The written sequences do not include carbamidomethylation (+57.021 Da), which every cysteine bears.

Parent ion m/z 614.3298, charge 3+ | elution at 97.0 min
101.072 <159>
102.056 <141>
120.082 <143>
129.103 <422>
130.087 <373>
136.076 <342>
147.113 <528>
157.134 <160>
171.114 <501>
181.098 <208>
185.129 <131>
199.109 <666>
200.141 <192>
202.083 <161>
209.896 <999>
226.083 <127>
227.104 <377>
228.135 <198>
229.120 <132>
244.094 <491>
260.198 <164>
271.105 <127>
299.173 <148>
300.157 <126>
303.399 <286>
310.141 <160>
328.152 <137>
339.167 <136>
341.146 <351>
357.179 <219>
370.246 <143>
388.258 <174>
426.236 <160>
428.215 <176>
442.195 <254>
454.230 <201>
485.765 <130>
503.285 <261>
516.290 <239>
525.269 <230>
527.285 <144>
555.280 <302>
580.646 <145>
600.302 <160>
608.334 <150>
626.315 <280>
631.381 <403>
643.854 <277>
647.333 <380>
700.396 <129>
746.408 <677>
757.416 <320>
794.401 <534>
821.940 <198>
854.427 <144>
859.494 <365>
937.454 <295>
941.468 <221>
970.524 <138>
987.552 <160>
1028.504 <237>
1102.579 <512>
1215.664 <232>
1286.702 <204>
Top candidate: TPENIAIDQLDKDQIK (confident, 99%)
Chemical formula: C79H133N21O29 | Calculated monoisotopic mass: 1839.9578 Da | Precursor error: +5.3 ppm | Bond coverage: 15 of 15 | Source protein: Mitochondrial import inner membrane translocase subunit Tim9 (Tim9a, Q9VYD7) | Residues: 4-19 | Organism: Drosophila melanogaster | Observed mass: 1839.968 Da
Annotation:
101.072 <159> "immonium Q"
102.056 <141> "immonium E"
120.082 <143> "unknown"
129.103 <422> "y1-H2O"
130.087 <373> "y1-NH3"
136.076 <342> "unknown"
147.113 <528> "y1"
157.134 <160> "int. IA-CO"
171.114 <501> "a2"
181.098 <208> "b2-H2O"
185.129 <131> "int. IA"
199.109 <666> "b2"
200.141 <192> "int. NI-CO"
202.083 <161> "unknown"
209.896 <999> "unknown"
226.083 <127> "int. EN-H2O"
227.104 <377> "int. PE"
228.135 <198> "int. NI"
229.120 <132> "int. ID"
244.094 <491> "int. EN"
260.198 <164> "y2"
271.105 <127> "unknown"
299.173 <148> "int. NIA"
300.157 <126> "a3"
303.399 <286> "unknown"
310.141 <160> "b3-H2O"
328.152 <137> "b3"
339.167 <136> "int. ENI-H2O"
341.146 <351> "int. PEN"
357.179 <219> "int. ENI"
370.246 <143> "y3-H2O"
388.258 <174> "y3"
426.236 <160> "unknown"
428.215 <176> "int. ENIA"
442.195 <254> "b4"
454.230 <201> "int. PENI"
485.765 <130> "y8-NH3++"
503.285 <261> "y4"
516.290 <239> "unknown"
525.269 <230> "int. PENIA"
527.285 <144> "a5"
555.280 <302> "b5"
580.646 <145> "y15+++"
600.302 <160> "unknown"
608.334 <150> "y10++"
626.315 <280> "b6"
631.381 <403> "y5"
643.854 <277> "y11++"
647.333 <380> "unknown"
700.396 <129> "y12++"
746.408 <677> "y6"
757.416 <320> "y13++"
794.401 <534> "unknown"
821.940 <198> "y14++"
854.427 <144> "b8"
859.494 <365> "y7"
937.454 <295> "unknown"
941.468 <221> "unknown"
970.524 <138> "y8-NH3"
987.552 <160> "y8"
1028.504 <237> "unknown"
1102.579 <512> "y9"
1215.664 <232> "y10"
1286.702 <204> "y11"
Probably co-isolated: SNSFFMGANVR/2 at m/z 615.29, with b2 202.08, y5 516.29, y6 647.33, y7 794.40, y8 941.47, y9 1028.50

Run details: This one is from Drosophila melanogaster. Digested with trypsin. Fragmentation: HCD.